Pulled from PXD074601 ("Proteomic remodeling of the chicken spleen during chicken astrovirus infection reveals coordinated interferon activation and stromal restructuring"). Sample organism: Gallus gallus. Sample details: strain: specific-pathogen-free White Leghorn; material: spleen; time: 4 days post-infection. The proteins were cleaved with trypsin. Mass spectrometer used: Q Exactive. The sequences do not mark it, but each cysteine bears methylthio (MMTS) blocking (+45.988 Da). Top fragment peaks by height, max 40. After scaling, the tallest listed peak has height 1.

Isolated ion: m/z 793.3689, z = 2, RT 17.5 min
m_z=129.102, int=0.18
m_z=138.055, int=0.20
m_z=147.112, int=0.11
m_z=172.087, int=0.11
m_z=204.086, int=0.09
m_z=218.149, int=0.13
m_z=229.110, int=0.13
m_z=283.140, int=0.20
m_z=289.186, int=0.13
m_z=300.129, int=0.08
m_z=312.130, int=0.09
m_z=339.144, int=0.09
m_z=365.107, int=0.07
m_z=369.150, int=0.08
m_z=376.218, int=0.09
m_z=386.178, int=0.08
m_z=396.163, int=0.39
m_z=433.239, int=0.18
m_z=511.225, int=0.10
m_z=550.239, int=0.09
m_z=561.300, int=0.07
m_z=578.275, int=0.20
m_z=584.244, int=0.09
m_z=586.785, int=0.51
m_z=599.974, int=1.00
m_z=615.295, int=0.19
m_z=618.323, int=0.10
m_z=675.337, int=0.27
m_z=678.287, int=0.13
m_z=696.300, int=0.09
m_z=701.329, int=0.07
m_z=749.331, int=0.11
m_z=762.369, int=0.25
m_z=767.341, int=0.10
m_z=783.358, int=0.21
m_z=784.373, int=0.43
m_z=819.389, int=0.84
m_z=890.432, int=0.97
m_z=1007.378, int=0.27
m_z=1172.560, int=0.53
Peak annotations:
147.112	y1
218.149	y2
289.186	y3
376.218	y4
433.239	y5
561.300	y7
618.323	y8
675.337	y9
762.369	y10
819.389	y11
890.432	y12
1172.560	y15
586.785	y15(2+)
615.295	y16(2+)
300.129	b5
511.225	b8
696.300	b10
767.341	b11
129.102	y1-H2O
578.275	y15-NH3(2+)
339.144	b6-H2O
396.163	b7-H2O
550.239	b9-H2O
678.287	b10-H2O
749.331	b11-H2O
283.140	int. PGQ
Suggested sequence: GGAGGGGPGQAGSGGGAGSAAK [0.99]
Elemental formula: C61H100N24O26
Monoisotopic mass: 1584.7241 Da
Precursor error: -0.5 ppm
Explained intensity: 68%
Bond coverage: 15 of 21